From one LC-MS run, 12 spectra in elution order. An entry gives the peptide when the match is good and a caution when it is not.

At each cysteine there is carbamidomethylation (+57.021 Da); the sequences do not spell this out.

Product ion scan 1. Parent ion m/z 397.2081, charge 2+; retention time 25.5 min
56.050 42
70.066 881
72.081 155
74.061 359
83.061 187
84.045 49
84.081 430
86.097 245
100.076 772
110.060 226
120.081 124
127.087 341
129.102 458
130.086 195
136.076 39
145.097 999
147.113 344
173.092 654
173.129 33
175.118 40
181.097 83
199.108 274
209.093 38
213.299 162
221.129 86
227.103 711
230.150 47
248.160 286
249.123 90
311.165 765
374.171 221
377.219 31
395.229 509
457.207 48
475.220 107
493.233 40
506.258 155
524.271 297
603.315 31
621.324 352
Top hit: ATPEFTK (95%)
PTMs: none; Precursor mass error: -0.2 ppm; Share of listed intensity explained: 79%; Stretches of unproven order: A1-T2
Ions assigned: a(2) at 145.097 | imm. P at 70.066 | y(5)²⁺ at 311.165 | internal PE at 227.103 | b(2) at 173.092 | y(3) at 395.229 | y(1)-H2O at 129.102 | imm. K-NH3 at 84.081 | imm. T at 74.061 | y(5) at 621.324 | y(1) at 147.113 | y(4) at 524.271 | y(2) at 248.160 | internal TP at 199.108 | internal PEF at 374.171 | y(1)-NH3 at 130.086 | y(4)-H2O at 506.258 | imm. F at 120.081 | internal TPEF at 475.220 | internal FT at 249.123 | internal FT-CO at 221.129 | internal TP-H2O at 181.097 | imm. E-H2O at 84.045 | y(2)-H2O at 230.150 | internal PE-H2O at 209.093 | y(3)-H2O at 377.219 | y(5)-H2O at 603.315

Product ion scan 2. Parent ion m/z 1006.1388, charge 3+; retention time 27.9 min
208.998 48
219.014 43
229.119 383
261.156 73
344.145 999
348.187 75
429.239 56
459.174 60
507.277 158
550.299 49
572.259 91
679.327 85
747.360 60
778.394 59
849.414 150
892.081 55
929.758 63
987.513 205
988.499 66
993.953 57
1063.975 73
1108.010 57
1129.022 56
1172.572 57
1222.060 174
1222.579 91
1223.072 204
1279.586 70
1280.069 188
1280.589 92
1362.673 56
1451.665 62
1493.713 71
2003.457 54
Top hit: unidentified

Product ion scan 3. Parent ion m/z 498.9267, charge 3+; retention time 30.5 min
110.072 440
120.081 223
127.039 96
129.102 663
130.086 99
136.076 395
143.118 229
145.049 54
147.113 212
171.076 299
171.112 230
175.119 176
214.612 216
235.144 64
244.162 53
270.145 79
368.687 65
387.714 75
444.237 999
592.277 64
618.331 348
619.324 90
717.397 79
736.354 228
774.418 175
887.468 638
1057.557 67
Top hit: unknown

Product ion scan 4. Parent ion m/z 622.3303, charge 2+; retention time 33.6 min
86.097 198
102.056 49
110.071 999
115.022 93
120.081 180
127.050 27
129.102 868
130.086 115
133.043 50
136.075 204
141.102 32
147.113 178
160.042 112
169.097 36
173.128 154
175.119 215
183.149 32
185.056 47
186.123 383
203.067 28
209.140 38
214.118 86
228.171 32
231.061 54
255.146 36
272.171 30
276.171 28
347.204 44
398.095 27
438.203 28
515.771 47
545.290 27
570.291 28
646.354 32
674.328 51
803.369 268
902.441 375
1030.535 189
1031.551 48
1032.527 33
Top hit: NVKVEECLPR (90%)
PTMs: only the fixed ones; Precursor mass error: +5.6 ppm; Share of listed intensity explained: 36%; Stretches of unproven order: N1-V2, C7-L8
Ions assigned: a(2) at 186.123 | y(7) at 902.441 | y(6) at 803.369 | y(1) at 175.119 | imm. L/I at 86.097 | y(8) at 1030.535 | b(2) at 214.118 | y(5) at 674.328 | imm. C(cam) at 133.043 | imm. E at 102.056 | y(8)²⁺ at 515.771 | y(2)-NH3 at 255.146 | y(2) at 272.171 | y(4) at 545.290

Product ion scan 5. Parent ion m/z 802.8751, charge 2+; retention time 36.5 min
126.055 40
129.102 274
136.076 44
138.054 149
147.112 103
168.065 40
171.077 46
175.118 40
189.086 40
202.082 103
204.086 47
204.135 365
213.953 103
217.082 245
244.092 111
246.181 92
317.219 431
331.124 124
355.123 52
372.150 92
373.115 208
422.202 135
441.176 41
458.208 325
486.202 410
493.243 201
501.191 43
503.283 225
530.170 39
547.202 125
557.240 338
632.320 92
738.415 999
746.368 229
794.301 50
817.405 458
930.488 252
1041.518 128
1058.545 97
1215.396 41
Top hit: unassigned

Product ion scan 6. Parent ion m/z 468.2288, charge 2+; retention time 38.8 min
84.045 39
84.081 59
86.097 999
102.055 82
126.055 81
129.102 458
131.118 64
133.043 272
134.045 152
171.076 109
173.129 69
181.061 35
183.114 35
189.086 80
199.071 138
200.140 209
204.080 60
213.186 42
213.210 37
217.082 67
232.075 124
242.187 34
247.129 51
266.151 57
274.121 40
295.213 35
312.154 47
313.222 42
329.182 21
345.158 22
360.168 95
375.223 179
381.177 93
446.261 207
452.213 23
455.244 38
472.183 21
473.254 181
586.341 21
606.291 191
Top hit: TDLCEAVK (70%)
Ions assigned: imm. L/I at 86.097 | y(1)-H2O at 129.102 | imm. C(cam) at 133.043 | y(4) at 446.261 | y(5) at 606.291 | b(2)-H2O at 199.071 | imm. E at 102.055 | a(2) at 189.086 | b(2) at 217.082 | imm. K-NH3 at 84.081 | b(3)-H2O at 312.154 | imm. E-H2O at 84.045 | b(4)-H2O at 472.183

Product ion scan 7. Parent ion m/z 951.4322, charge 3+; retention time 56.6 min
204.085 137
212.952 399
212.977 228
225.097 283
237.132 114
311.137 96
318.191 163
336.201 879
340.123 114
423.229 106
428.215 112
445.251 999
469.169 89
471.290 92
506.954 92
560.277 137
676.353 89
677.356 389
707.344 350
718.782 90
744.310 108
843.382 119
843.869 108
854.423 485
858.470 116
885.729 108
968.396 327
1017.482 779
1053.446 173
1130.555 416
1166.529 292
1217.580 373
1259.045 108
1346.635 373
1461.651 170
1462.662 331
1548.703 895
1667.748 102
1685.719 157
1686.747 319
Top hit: unknown

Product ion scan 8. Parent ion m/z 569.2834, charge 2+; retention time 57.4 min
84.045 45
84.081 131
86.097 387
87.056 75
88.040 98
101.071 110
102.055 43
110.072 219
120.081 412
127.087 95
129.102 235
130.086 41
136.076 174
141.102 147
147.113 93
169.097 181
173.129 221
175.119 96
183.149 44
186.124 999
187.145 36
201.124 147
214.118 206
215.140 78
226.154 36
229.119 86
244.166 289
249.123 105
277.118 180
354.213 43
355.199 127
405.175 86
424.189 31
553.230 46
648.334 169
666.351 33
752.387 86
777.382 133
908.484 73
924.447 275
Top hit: NVFEFEQPK (95%)
PTMs: none; Precursor mass error: +1.8 ppm; Share of listed intensity explained: 64%; Stretches of unproven order: N1-V2, F5-Q7
Ions assigned: a(2) at 186.124 | imm. F at 120.081 | y(2) at 244.166 | y(7) at 924.447 | y(1)-H2O at 129.102 | b(2) at 214.118 | internal FE at 277.118 | y(5) at 648.334 | y(6) at 777.382 | imm. K-NH3 at 84.081 | y(3)-NH3 at 355.199 | imm. Q at 101.071 | internal FE-CO at 249.123 | y(1) at 147.113 | internal FEQ at 405.175 | a(1) at 87.056 | internal FEFE at 553.230 | imm. E-H2O at 84.045 | y(3)-H2O at 354.213 | imm. E at 102.055 | y(1)-NH3 at 130.086 | y(2)-H2O at 226.154 | internal FEF at 424.189

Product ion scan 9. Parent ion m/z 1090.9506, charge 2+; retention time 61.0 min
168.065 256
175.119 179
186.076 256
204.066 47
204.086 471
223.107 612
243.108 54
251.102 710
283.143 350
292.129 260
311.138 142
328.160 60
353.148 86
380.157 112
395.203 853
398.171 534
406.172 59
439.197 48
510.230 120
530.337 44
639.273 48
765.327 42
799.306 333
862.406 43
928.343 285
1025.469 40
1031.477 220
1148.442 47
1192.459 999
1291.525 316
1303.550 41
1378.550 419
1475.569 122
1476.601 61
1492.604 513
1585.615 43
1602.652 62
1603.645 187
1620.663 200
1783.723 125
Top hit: unidentified

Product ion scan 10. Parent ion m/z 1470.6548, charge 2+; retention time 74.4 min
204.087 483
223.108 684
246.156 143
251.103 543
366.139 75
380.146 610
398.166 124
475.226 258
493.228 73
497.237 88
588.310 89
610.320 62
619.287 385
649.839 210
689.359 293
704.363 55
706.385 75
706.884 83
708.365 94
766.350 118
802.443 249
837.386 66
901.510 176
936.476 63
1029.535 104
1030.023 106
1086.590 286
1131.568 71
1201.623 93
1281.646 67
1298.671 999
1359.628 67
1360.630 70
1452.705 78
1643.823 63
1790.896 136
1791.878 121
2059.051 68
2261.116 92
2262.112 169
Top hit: no confident match

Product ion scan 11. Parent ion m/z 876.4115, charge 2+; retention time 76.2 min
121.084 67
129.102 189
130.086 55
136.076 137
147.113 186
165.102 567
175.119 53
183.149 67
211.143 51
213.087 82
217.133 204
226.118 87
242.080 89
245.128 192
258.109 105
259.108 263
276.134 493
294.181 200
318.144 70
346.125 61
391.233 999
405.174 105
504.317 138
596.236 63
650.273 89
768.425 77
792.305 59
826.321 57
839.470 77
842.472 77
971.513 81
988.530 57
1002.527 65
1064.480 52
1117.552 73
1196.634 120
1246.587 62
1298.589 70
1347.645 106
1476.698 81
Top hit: unassigned

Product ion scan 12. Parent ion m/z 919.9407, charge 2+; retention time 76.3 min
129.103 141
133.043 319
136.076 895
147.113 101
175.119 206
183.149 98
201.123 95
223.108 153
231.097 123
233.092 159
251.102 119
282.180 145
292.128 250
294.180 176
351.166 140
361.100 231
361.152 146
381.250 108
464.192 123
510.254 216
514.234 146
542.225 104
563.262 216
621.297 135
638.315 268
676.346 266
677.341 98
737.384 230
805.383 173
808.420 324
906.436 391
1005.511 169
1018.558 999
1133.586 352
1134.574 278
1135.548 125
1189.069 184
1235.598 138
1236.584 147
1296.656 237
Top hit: no peptide assigned
Some peaks fit a peptide that may have been co-isolated: MSCPSCPDRDISIAEMTELVCER (3+), giving y(1) at 175.119 | y(3) at 464.192 | y(4) at 563.262 | y(5) at 676.346 | y(6) at 805.383 | y(7) at 906.436

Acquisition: The specimen is from Dreissena polymorpha. Cleavage enzyme: trypsin. The instrument was Q Exactive HF.